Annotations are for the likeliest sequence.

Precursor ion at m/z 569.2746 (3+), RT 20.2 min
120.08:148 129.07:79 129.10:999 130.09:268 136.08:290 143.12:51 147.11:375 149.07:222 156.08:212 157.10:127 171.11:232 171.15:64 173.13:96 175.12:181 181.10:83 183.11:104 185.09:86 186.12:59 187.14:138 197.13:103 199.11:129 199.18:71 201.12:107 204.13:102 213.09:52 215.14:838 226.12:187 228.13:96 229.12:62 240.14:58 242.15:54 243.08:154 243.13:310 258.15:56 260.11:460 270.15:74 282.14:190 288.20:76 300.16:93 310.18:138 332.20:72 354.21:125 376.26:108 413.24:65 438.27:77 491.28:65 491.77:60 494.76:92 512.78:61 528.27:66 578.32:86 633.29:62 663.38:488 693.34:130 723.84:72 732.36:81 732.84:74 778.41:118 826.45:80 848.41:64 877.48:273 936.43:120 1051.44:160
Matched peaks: y1 at 147.11 | y3 at 376.26 | y4 at 491.28 | y5 at 578.32 | y6 at 693.34 | y8 at 936.43 | y11++ at 633.29 | b2 at 243.13 | y1-H2O at 129.10 | y1-NH3 at 130.09 | y13-NH3++ at 723.84 | a2 at 215.14 | int. PTT-H2O at 282.14 | int. PTT at 300.16 | int. PTTLD at 528.27
Proposed sequence: LEPTTLDNEDSDTKK
Match probability: 99%
Chemical formula: C70H116N18O31
Error: -2.0 ppm
Bond coverage: 8 of 14
Protein match: Excitatory amino acid transporter 3 (Slc1a1, P51906)
Location: 486-500
Peptide ends: one end was not made by the enzyme

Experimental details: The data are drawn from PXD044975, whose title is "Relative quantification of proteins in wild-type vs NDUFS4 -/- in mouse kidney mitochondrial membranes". Origin (species): Mus musculus. Experimental condition: material: kidney mitochondrial membranes; genotype: Ndufs4 knockout (-/-); health: Leigh syndrome model; time: age 4-5 weeks. The protein sample was treated with trypsin for digestion. Spectra were acquired by HCD fragmentation; the instrument was Q Exactive HF.